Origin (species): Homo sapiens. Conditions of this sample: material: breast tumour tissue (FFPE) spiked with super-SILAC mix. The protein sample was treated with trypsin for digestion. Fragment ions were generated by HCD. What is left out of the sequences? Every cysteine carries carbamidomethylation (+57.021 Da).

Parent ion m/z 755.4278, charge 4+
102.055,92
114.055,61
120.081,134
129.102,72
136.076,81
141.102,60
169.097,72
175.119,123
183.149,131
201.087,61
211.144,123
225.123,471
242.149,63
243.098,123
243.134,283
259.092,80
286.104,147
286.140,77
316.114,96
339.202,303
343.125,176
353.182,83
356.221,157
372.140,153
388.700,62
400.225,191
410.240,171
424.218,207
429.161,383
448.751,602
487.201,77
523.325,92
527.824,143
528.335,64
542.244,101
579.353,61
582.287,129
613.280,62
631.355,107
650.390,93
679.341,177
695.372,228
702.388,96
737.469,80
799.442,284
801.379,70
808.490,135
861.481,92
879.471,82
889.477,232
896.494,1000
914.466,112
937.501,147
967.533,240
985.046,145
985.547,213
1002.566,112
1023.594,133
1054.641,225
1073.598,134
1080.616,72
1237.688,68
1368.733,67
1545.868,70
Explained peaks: 175.119 -> y1 +R | 631.355 -> y6 | 702.388 -> y7 +A | 799.442 -> y8 +P | 400.225 -> y8²⁺ | 896.494 -> y9 +P | 448.751 -> y9²⁺ | 967.533 -> y10 +A | 1080.616 -> y11 +L | 1545.868 -> y16 | 985.046 -> y21²⁺ | 243.134 -> b2 +[Acetyl]-SL | 356.221 -> b3 +L | 937.501 -> b9 | 879.471 -> y9-NH3 | 1237.688 -> y26-NH3²⁺ | 225.123 -> b2-H2O | 102.055 -> a1 | 141.102 -> internal AP-CO | 169.097 -> internal AP | 183.149 -> internal PL-CO | 211.144 -> internal PL | 242.149 -> internal LQ | 286.140 -> internal LGD | 339.202 -> internal PLQ | 353.182 -> internal PPSA | 410.240 -> internal PLQA | 424.218 -> internal PPSAA | 523.325 -> internal PLQAL | 579.353 -> internal PTGPLL | 985.547 -> y21²⁺ 13C
Peptide: [Acetyl]-SLLGDPLQALPPSAAPTGPLLAPPAGATLNR [90%]
Modified residues: acetylation on the N-terminus | Chemical formula: C136H224N36O41 | Explained intensity: 59% | Bond coverage: 12 of 30 | Protein match: Mucosa-associated lymphoid tissue lymphoma translocation protein 1 (MALT1, Q9UDY8) | Position in protein: 2-32 | Residues the ladder does not order: S1-L2, G4-A9, P11-A15, P16-L20, G26-N30